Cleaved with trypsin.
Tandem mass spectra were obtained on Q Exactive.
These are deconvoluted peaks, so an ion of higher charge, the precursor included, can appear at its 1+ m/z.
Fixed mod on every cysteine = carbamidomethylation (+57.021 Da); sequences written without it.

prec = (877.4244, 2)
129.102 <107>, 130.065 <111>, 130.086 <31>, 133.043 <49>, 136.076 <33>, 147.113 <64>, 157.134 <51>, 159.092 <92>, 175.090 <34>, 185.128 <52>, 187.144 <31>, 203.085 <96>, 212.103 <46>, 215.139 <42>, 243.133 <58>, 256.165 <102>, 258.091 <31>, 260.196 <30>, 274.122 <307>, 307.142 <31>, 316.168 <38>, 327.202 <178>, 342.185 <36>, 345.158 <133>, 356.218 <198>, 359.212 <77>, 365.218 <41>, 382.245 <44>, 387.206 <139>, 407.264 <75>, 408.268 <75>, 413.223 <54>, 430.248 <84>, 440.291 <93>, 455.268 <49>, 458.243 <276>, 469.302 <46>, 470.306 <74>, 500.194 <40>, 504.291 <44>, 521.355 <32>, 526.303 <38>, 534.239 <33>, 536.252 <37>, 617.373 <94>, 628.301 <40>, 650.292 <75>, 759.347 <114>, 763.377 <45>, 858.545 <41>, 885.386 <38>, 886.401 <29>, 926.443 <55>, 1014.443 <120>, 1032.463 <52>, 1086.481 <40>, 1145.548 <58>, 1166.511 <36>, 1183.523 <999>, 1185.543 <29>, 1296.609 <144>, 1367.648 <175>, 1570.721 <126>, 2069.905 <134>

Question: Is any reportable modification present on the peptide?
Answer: Nope.

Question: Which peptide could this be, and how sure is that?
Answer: MAAIALPCYLNSAACK [99%]

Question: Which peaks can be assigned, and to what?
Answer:
- y(1)-H2O, 129.10
- y(1)-NH3, 130.09
- imm. C(cam), 133.04
- imm. Y, 136.08
- y(1), 147.11
- int. AI-CO, 157.13
- a(2), 175.09
- int. AI, 185.13
- b(2), 203.09
- int. AAI, 256.17
- int. PC, 258.09
- b(3), 274.12
- y(2), 307.14
- int. AAIA, 327.20
- a(4), 359.21
- b(4), 387.21
- a(5), 430.25
- b(5), 458.24
- int. LPCY, 534.24
- y(5), 536.25
- y(6), 650.29
- y(7), 763.38
- y(8), 926.44
- y(9), 1086.48
- y(10), 1183.52
- y(11), 1296.61
- y(12), 1367.65